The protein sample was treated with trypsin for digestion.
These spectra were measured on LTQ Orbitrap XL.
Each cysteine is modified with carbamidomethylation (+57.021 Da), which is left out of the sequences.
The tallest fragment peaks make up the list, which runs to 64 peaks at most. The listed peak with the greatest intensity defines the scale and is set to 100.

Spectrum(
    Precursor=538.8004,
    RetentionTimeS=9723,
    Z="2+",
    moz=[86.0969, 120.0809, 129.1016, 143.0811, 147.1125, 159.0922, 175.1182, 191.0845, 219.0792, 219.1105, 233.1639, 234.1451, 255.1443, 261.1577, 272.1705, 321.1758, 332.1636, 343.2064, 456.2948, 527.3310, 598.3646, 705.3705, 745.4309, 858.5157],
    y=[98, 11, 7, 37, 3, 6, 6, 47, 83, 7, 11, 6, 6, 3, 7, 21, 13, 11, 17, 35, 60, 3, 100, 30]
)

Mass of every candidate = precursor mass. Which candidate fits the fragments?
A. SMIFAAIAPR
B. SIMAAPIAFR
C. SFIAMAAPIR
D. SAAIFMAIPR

It's A: SMIFAAIAPR. Matches among the b and y ions: 10 for A, 3 for B, 3 for C and 3 for D.

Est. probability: 99%
Fragment ions:
745.4309  y(7)
86.0969  imm(L/I)
219.0792  b(2)
598.3646  y(6)
191.0845  a(2)
143.0811  int(AA)
527.3310  y(5)
858.5157  y(8)
456.2948  y(4)
332.1636  b(3)
233.1639  int(IF-28)
343.2064  y(3)
120.0809  imm(F)
219.1105  int(FA)
272.1705  y(2)
175.1182  y(1)
255.1443  y(2)-17
261.1577  int(IF)